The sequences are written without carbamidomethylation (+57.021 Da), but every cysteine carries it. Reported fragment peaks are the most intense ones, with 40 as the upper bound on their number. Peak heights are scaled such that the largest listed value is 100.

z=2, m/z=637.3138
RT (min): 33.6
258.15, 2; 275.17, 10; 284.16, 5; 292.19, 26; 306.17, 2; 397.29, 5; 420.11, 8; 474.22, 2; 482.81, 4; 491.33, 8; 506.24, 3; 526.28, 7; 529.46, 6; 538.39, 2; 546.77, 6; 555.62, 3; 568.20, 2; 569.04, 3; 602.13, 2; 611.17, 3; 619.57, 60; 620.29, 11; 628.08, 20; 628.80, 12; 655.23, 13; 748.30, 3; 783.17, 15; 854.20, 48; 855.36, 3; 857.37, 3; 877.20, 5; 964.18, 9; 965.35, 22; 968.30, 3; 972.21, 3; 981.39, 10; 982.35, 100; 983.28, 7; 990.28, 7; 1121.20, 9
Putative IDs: {"YQQAQEEIMK(+6.02)": "very high, 99%"}
Modifications: a heavy SILAC label on K10; Calculated mass: 1272.6116 Da; Mass error: +1.2 ppm; Explained intensity: 70%; Bonds covered: 9 of 9; Protein match: Ankycorbin (Rai14, Q9EP71); Precursor neutral mass: 1272.613 Da
Fragment ions: 284.16 y2 +MK(+6.02), 397.29 y3 +I, 526.28 y4 +E, 655.23 y5 +E, 783.17 y6 +Q, 854.20 y7 +A, 982.35 y8 +Q, 555.62 y9^2 +Q, 292.19 b2 +YQ, 420.11 b3 +Q, 491.33 b4 +A, 748.30 b6 +QE, 877.20 b7 +E, 990.28 b8 +I, 1121.20 b9 +M, 965.35 y8-17, 275.17 b2-17, 474.22 b4-17, 602.13 b5-17, 972.21 b8-18, 628.08 precursor-18^2, 855.36 y7 iso1, 983.28 y8 iso1

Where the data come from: Biological source: Mus musculus. Sample details: strain: TtT/GF; material: cultured cells; silac mix: vehicle (light) and SB431542 TGFβ receptor I inhibitor (heavy); fraction: fraction 4. Proteolysis was carried out with trypsin. For these measurements the instrument was LTQ Orbitrap. Low-resolution MS/MS; allow 0.5 m/z on fragment masses.